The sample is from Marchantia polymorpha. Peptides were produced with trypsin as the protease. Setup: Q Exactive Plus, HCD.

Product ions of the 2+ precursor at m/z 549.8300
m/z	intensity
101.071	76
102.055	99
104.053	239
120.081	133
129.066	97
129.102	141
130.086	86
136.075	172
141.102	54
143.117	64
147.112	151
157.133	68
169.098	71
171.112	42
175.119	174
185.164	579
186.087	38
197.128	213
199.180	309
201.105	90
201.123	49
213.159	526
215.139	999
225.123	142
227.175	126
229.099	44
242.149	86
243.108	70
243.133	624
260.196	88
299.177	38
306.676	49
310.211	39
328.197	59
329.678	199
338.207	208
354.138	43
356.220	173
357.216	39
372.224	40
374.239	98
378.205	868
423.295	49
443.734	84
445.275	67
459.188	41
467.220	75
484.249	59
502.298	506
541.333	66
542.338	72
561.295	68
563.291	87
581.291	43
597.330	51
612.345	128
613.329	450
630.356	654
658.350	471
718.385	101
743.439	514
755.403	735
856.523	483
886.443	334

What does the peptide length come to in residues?
The peptide is 10 residues long.

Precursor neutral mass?
The calculation (m/z − 1.00728) × 2 returns 1097.645 Da.

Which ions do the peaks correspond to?
215.139 is a2; 630.356 is y6; 243.133 is b2; 743.439 is y7; 502.298 is y5; 856.523 is y8; 613.329 is y6-17; 199.180 is int. IL-28; 338.207 is b3-18; 356.220 is b3; 147.112 is y1; 225.123 is b2-18; 129.102 is y1-18; 227.175 is int. IL; 102.055 is a1; 374.239 is y3; 129.066 is int. GA; 260.196 is y2; 130.086 is y1-17; 242.149 is int. IQ; 101.071 is Q immonium; 243.108 is int. GAN; 445.275 is y4; 372.224 is y7^2; 357.216 is y3-17; 186.087 is int. QG

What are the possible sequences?
EILIQGANLK
Confidence: 99%
Likely co-fragmented peptide: VIMPPSALDR (2+, m/z 549.80): 175.119 is y1; 213.159 is b2; 561.295 is y5; 658.350 is y6; 755.403 is y7; 886.443 is y8